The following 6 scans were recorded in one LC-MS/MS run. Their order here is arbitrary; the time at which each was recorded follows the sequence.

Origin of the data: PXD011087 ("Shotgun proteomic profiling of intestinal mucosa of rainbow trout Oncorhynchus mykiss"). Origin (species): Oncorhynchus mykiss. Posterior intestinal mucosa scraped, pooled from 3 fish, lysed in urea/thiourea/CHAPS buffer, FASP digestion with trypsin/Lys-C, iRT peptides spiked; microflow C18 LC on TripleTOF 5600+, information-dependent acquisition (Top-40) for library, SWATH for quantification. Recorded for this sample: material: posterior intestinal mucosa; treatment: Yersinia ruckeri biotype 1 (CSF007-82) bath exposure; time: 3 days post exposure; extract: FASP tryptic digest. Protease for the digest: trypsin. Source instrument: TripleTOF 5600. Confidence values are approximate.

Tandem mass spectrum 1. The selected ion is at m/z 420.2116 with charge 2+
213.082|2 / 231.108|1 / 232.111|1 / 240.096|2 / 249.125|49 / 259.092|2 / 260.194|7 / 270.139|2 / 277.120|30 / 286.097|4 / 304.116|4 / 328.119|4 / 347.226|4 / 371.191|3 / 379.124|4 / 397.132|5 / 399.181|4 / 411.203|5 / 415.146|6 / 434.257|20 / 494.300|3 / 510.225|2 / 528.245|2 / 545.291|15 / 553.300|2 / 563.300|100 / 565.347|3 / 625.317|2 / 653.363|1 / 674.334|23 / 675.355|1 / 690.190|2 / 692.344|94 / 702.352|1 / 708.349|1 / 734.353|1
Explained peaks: 260.194 [y2+] | 347.226 [y3+] | 434.257 [y4+] | 563.300 [y5+] | 692.344 [y6+] | 277.120 [b2+] | 545.291 [y5-H2O+] | 674.334 [y6-H2O+] | 249.125 [a2+] | 411.203 [p-H2O++] | 259.092 [internal EE]
Candidate: FEESSIK - confident, 99%
Eluted at 24.8 min

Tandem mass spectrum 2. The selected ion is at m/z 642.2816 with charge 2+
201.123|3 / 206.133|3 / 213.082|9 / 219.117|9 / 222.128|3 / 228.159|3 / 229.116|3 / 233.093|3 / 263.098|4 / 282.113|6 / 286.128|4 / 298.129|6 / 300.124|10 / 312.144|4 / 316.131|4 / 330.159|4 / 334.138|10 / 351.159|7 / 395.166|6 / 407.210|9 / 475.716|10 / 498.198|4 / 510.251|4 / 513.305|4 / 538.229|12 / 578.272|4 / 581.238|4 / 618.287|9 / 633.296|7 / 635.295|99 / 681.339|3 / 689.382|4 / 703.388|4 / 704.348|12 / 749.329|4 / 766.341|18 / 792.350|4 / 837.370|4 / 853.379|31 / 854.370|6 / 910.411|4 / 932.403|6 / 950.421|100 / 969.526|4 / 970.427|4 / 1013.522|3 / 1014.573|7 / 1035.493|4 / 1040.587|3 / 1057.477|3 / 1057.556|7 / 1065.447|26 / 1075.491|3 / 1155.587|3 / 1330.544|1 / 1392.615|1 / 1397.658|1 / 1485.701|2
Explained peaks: 407.210 [y3+] | 635.295 [y5+] | 766.341 [y6+] | 853.379 [y7+] | 950.421 [y8+] | 475.716 [y8++] | 1065.447 [y9+] | 219.117 [b2+] | 334.138 [b3+] | 749.329 [y6-NH3+] | 932.403 [y8-H2O+] | 316.131 [b3-H2O+]
Candidate: AFDPSMPMTMR - confident, 99%
Eluted at 54.9 min

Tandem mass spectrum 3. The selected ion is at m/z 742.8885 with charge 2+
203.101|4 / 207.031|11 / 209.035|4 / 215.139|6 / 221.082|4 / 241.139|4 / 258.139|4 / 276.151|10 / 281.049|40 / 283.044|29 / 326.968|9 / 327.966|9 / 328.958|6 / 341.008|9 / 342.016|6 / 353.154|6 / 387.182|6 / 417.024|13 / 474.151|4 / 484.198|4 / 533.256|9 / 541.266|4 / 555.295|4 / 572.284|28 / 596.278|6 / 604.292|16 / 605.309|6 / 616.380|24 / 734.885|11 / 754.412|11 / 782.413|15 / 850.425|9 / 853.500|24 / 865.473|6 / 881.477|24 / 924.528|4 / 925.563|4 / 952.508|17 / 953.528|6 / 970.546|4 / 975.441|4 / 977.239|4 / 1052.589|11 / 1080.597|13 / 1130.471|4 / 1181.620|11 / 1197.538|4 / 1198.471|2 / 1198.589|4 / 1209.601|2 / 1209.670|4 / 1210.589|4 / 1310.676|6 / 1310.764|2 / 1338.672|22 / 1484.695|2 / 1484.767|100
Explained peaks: 276.151 [y2+] | 533.256 [y4+] | 604.292 [y5+] | 572.284 [b5+] | 782.413 [b7+] | 881.477 [b8+] | 952.508 [b9+] | 1080.597 [b10+] | 1209.601 [b11+] | 605.309 [b11++] | 1338.672 [b12+] | 387.182 [y3-H2O+] | 1181.620 [y11-H2O+] | 1310.676 [y12-H2O+] | 924.528 [a9+] | 1484.767 [p+]
Candidate: REATNPLVAQEEK - confident, 99%
Eluted at 29.1 min

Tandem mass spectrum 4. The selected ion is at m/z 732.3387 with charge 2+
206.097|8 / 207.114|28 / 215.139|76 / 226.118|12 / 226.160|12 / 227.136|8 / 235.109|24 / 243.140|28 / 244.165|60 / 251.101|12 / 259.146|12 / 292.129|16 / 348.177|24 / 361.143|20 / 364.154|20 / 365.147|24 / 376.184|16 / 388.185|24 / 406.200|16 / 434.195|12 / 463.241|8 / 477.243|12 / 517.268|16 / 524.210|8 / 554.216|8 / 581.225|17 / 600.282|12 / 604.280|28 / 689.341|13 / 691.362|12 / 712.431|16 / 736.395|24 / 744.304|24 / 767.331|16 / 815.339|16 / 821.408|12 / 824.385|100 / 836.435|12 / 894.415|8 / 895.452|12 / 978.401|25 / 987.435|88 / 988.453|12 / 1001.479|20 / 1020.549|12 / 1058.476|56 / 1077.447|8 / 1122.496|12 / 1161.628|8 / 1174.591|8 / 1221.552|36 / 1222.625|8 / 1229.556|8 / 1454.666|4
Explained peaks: 244.165 [y2+] | 517.268 [y5+] | 824.385 [y8+] | 987.435 [y9+] | 1058.476 [y10+] | 1221.552 [y11+] | 243.140 [b2+] | 406.200 [b3+] | 477.243 [b4+] | 227.136 [y2-NH3+] | 388.185 [b3-H2O+] | 215.139 [a2+] | 207.114 [internal YA-CO] | 235.109 [internal YA] | 292.129 [internal AYG]
Candidate: EIYAYGYSTGDPK - confident, 99%
Eluted at 42.8 min

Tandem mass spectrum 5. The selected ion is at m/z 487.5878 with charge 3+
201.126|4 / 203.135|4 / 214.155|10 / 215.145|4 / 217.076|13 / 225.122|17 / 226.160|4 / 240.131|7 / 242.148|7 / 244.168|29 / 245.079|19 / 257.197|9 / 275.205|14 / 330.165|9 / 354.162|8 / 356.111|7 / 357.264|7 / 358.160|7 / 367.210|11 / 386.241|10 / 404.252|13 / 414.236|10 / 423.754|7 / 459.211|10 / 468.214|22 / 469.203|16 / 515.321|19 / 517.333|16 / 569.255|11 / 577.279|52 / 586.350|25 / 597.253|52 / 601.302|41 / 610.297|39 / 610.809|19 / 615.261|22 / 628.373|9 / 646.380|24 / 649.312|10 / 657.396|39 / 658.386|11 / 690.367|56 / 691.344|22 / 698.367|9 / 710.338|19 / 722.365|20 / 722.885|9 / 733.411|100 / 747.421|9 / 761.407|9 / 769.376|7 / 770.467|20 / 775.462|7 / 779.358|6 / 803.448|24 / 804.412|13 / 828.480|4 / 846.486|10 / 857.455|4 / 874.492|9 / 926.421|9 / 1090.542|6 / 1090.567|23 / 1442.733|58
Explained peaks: 275.205 [y2+] | 404.252 [y3+] | 517.333 [y4+] | 646.380 [y5+] | 733.411 [y6+] | 367.210 [y6++] | 846.486 [y7+] | 423.754 [y7++] | 1090.567 [y9+] | 610.297 [y10++] | 242.148 [b2+] | 615.261 [b5+] | 257.197 [y2-H2O+] | 386.241 [y3-H2O+] | 628.373 [y5-H2O+] | 828.480 [y7-H2O+] | 601.302 [y10-H2O++] | 225.122 [b2-NH3+] | 354.162 [b3-NH3+] | 468.214 [b4-H2O+] | 597.253 [b5-H2O+] | 710.338 [b6-H2O+] | 926.421 [b8-H2O+] | 649.312 [b11-NH3++] | 214.155 [a2+] | 245.079 [internal ED] | 330.165 [internal EIS] | 358.160 [internal LED] | 459.211 [internal EISE]
Candidate: QLEDEISELEKK - confident, 99%
Eluted at 50.7 min

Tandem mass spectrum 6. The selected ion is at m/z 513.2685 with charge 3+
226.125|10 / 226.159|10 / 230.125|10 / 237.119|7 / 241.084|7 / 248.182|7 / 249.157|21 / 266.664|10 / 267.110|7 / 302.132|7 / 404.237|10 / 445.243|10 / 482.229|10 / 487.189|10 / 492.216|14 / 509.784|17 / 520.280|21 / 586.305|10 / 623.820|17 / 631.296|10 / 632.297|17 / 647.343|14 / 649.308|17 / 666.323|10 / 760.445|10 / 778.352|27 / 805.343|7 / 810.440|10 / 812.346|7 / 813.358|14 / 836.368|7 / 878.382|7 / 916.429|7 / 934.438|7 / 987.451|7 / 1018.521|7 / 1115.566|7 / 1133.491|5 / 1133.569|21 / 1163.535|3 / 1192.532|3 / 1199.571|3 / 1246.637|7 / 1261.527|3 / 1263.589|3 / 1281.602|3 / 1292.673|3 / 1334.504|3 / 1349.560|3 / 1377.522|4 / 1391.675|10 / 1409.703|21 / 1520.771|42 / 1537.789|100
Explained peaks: 404.237 [y3+] | 266.664 [y4++] | 647.343 [y5+] | 760.445 [y6+] | 445.243 [y7++] | 1018.521 [y8+] | 1133.569 [y9+] | 1246.637 [y10+] | 623.820 [y10++] | 1409.703 [y11+] | 520.280 [b4+] | 649.308 [b5+] | 778.352 [b6+] | 1391.675 [b11+] | 631.296 [b5-H2O+] | 632.297 [b5-NH3+] | 1537.789 [p+]
Candidate: KYIDEELDKWAK - confident, 99%
Eluted at 47.2 min